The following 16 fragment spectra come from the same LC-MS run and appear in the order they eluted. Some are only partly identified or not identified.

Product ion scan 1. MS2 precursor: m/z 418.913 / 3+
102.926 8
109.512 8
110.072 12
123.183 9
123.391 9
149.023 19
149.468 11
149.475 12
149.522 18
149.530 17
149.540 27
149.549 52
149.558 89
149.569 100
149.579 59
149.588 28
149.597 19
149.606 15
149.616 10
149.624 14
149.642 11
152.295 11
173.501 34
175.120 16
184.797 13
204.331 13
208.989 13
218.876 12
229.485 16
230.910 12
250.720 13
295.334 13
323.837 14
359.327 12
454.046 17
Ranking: not identified
Neutral mass: 1253.717 Da

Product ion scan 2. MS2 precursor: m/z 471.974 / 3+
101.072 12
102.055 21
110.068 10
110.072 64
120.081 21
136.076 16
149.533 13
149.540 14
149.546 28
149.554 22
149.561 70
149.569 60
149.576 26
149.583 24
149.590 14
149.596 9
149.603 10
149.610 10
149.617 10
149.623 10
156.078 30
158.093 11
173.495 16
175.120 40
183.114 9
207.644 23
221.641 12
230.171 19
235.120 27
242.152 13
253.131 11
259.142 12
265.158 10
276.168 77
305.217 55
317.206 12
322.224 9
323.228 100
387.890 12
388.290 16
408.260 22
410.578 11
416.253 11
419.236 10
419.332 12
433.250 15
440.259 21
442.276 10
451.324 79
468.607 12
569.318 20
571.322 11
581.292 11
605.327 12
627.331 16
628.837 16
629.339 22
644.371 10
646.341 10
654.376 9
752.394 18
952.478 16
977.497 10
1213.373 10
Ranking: unknown
Neutral mass: 1412.900 Da

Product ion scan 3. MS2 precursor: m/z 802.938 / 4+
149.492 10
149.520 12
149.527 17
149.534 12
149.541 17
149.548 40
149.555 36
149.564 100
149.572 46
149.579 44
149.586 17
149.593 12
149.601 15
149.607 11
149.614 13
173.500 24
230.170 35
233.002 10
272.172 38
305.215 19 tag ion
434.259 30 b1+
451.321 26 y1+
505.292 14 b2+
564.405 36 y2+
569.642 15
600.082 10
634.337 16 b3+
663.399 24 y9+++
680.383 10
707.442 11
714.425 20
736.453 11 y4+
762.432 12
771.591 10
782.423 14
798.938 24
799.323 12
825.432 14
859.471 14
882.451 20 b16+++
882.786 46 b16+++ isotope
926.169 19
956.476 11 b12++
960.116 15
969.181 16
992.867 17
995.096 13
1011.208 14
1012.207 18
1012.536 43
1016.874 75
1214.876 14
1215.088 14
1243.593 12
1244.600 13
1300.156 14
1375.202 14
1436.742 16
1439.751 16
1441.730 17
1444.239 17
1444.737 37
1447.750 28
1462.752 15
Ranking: {"[TMTpro]-EAEQGSGEEK[TMTpro]EEK[TMTpro]EGDLK[TMTpro]": 0.90}
Neutral mass: 3207.723 Da

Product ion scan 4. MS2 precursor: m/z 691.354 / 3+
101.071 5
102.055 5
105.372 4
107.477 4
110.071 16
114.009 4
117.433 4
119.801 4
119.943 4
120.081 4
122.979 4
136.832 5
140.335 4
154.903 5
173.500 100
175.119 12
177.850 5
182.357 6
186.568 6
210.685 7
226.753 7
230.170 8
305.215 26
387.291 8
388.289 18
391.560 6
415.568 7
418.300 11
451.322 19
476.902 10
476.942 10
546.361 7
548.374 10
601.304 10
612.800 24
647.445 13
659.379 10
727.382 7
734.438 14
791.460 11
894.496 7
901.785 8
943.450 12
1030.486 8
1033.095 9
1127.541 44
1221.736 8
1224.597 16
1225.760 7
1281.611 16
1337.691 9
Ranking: unassigned
Neutral mass: 2071.040 Da

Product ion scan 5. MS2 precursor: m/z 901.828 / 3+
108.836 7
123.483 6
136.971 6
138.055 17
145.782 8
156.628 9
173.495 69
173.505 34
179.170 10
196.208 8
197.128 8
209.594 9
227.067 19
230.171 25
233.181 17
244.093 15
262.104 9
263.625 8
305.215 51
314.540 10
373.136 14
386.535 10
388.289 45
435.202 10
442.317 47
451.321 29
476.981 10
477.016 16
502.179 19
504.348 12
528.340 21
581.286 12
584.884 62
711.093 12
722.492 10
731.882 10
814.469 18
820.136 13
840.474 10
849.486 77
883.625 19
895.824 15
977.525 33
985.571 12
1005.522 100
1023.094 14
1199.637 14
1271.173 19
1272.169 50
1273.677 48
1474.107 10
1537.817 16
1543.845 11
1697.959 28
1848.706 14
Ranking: no peptide assigned
Neutral mass: 2702.462 Da

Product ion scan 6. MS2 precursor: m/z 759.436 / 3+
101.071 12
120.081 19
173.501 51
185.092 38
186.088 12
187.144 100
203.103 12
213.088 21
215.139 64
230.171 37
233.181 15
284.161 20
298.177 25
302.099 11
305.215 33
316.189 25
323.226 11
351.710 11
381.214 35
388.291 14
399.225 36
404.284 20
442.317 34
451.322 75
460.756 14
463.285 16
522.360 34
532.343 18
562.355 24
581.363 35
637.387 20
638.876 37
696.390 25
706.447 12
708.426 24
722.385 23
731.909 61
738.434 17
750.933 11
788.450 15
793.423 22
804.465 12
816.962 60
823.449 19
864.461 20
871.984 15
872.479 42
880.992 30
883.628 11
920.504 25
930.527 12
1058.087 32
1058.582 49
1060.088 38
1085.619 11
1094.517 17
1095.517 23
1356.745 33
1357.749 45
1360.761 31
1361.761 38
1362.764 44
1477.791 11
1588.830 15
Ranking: no peptide assigned
Neutral mass: 2275.286 Da

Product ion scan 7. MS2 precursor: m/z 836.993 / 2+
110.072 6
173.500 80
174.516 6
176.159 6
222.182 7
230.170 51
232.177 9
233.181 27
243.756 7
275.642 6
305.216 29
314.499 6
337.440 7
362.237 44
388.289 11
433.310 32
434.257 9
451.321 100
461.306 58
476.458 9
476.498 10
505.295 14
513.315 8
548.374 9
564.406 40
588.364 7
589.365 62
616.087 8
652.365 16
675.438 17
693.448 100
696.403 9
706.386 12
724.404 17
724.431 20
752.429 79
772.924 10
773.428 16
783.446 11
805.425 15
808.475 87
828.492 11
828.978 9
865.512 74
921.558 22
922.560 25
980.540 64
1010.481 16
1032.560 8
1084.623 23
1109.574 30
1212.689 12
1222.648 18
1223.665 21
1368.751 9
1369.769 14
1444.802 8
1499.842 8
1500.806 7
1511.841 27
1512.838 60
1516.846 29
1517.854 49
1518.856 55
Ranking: unknown
Neutral mass: 1671.971 Da

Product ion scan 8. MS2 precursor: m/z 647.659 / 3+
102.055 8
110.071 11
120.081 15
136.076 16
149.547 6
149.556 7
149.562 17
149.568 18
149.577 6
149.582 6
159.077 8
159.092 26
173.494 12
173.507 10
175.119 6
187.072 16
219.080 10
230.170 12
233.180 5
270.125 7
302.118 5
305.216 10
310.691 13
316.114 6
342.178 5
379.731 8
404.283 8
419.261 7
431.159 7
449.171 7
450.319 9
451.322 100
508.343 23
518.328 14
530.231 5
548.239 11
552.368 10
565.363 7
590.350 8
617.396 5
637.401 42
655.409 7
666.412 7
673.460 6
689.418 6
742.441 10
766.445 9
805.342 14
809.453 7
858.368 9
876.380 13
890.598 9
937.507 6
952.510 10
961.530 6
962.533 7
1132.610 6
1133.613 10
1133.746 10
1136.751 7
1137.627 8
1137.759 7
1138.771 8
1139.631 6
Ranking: unknown
Neutral mass: 1939.955 Da

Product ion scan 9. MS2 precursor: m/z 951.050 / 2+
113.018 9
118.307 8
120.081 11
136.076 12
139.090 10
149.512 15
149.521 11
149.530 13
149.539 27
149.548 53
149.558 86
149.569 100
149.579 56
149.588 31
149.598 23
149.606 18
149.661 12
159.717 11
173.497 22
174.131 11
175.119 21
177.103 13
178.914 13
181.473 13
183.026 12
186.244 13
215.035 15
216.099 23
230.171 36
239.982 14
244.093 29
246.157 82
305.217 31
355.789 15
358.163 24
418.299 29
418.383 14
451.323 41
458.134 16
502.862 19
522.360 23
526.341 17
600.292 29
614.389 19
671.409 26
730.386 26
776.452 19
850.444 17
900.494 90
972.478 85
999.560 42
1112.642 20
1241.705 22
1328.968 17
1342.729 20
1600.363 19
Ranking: not identified
Neutral mass: 1900.085 Da

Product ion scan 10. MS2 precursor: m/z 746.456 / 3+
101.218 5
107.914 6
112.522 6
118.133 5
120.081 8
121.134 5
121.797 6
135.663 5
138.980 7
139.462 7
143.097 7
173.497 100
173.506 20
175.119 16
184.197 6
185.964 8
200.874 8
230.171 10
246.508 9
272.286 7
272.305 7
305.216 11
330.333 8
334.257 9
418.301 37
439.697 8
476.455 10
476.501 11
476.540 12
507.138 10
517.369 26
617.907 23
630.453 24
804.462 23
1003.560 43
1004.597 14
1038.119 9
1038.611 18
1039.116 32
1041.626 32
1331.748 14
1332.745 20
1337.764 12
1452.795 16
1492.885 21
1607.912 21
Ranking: unassigned
Neutral mass: 2236.346 Da

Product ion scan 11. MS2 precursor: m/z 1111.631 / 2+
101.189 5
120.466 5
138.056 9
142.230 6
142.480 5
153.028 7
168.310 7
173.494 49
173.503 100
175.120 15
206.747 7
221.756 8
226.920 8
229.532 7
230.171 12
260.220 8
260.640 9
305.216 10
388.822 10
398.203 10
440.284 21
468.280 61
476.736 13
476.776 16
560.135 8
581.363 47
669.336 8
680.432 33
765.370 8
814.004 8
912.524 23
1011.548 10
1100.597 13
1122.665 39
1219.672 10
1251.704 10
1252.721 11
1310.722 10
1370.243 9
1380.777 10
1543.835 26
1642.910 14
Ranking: no peptide assigned
Neutral mass: 2221.247 Da

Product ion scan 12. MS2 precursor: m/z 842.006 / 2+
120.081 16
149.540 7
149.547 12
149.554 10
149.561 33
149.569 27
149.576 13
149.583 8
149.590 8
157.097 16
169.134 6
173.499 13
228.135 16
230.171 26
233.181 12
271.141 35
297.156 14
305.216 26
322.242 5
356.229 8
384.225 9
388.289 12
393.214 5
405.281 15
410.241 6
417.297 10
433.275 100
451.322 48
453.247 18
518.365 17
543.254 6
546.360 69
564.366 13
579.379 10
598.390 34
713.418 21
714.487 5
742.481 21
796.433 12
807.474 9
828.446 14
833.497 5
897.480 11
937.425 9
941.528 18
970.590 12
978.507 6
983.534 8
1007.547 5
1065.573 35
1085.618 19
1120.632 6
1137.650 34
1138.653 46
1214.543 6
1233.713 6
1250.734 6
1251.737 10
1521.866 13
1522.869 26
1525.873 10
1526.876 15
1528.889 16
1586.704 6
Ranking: unidentified
Neutral mass: 1681.997 Da

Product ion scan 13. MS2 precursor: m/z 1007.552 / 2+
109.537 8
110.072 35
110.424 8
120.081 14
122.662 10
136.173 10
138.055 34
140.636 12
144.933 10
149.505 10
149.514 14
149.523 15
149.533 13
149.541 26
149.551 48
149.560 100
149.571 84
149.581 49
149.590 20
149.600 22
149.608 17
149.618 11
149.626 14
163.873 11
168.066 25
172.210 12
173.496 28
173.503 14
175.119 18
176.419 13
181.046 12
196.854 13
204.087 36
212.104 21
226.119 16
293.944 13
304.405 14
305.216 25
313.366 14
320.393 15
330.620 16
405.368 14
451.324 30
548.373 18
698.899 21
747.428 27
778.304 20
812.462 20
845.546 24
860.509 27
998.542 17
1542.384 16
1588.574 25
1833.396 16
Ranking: no reliable match
Neutral mass: 2013.089 Da

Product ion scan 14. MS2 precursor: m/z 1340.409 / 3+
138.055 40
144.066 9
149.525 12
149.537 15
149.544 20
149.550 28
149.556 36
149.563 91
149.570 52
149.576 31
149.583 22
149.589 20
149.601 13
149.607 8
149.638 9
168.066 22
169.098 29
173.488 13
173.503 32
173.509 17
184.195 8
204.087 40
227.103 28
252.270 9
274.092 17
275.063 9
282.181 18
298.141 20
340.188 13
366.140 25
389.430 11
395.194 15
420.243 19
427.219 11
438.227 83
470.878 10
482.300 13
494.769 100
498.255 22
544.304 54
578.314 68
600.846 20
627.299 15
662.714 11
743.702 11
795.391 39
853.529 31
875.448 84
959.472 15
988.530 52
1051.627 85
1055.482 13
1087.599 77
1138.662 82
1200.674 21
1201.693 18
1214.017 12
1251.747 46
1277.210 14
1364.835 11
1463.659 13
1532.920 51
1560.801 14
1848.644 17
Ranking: no confident match
Neutral mass: 4018.205 Da

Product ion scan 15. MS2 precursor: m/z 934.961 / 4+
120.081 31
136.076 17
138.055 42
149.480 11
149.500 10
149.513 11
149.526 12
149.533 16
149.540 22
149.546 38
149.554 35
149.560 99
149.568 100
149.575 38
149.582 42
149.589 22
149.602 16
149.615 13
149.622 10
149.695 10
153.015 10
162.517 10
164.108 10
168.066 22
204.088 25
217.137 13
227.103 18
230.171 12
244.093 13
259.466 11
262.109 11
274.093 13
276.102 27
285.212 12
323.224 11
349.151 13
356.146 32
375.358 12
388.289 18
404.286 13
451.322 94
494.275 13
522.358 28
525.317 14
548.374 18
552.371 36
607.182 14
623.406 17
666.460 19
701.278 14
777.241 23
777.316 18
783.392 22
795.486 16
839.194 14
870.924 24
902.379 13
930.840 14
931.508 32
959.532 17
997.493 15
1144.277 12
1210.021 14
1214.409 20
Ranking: no peptide assigned
Neutral mass: 3735.815 Da

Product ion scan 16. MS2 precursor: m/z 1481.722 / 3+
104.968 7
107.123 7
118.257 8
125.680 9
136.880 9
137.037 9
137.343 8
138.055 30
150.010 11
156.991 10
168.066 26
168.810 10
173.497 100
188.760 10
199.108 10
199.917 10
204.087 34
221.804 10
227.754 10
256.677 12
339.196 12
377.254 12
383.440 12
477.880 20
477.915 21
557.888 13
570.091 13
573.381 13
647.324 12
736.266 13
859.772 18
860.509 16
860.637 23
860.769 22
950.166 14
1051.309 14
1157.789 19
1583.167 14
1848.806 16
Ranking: none found
Neutral mass: 4442.144 Da

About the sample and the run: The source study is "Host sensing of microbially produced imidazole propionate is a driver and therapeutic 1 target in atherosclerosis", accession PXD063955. The sample under study is from Mus musculus. Protease: trypsin. The spectra come from Orbitrap Fusion, and fragmentation was by HCD.